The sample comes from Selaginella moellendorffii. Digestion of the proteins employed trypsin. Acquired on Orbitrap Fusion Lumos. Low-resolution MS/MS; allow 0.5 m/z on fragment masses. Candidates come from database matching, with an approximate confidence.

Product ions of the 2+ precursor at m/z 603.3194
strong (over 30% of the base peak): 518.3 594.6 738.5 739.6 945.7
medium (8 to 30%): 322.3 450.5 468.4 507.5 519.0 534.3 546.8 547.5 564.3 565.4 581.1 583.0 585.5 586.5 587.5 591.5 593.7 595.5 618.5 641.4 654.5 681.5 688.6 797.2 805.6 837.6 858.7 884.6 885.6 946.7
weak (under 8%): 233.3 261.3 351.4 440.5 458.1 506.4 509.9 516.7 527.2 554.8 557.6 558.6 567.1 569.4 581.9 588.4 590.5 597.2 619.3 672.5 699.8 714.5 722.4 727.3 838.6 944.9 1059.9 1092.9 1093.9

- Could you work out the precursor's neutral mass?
  Computed: 1204.624 Da. Method: (m/z − 1.00728) × 2.

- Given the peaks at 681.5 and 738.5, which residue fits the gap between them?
  Observed difference: 57.0. Matching residue: glycine (G). Residue mass: 57.0.

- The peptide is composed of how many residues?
  11 residues.

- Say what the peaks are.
  322.3 = y2+ +FR, 534.3 = y4+ +PD, 681.5 = y5+ +F, 738.5 = y6+ +G, 837.6 = y7+ +V, 518.3 = y9++ +PT, 546.8 = y10++ +G, 468.4 = b5+, 672.5 = b7+ +GF, 884.6 = b9+ +PD, 351.4 = b4-H2O+, 450.5 = b5-H2O+, 507.5 = b6-H2O+, 654.5 = b7-H2O+, 440.5 = a5+, 594.6 = precursor-H2O++, 739.6 = y6+ 13C, 838.6 = y7+ 13C, 885.6 = b9+ 13C

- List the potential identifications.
  IGPTVGFPDFR
Reliability: confident

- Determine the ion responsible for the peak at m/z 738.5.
  The peak at m/z 738.5 is assigned to y6+, which represents the last 6 residues (GFPDFR), charge 1+.

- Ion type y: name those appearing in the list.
  y2, y4, y5, y6, y7, y9 and y10.

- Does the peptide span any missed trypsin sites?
  None were missed.

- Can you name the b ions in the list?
  b5, b7 and b9.